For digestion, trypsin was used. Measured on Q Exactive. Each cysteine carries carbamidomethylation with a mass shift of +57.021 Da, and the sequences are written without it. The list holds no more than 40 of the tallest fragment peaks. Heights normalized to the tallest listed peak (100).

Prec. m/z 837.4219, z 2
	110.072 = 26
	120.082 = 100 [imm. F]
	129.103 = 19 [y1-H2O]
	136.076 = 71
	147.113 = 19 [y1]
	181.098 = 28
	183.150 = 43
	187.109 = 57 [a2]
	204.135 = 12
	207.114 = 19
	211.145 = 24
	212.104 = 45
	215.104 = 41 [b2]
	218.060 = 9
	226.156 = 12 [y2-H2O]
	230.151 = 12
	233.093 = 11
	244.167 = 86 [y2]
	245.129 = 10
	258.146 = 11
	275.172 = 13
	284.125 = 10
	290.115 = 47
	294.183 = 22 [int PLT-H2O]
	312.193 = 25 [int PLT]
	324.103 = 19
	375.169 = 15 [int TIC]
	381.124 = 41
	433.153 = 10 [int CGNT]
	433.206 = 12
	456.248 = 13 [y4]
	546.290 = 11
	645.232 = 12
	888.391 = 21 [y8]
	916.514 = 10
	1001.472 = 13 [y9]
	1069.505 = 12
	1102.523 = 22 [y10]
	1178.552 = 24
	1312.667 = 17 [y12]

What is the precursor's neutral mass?
1672.829 Da = 2 × (m/z − 1.00728).

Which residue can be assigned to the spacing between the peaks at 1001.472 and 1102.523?
Peak-to-peak difference 101.051; matches threonine (T), residue mass 101.048.

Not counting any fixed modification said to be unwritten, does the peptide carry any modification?
No, there is none to report.

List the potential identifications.
DVFPLTICGNTPDPK, probability 0.99

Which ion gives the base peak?
It is imm. F at m/z 120.082: the immonium ion of phenylalanine.

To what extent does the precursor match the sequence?
Taking 837.4138 as the calculated m/z, the error equals +9.7 ppm.

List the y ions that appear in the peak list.
y1, y2, y4, y8, y9, y10 and y12.

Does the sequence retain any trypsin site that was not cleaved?
No, none.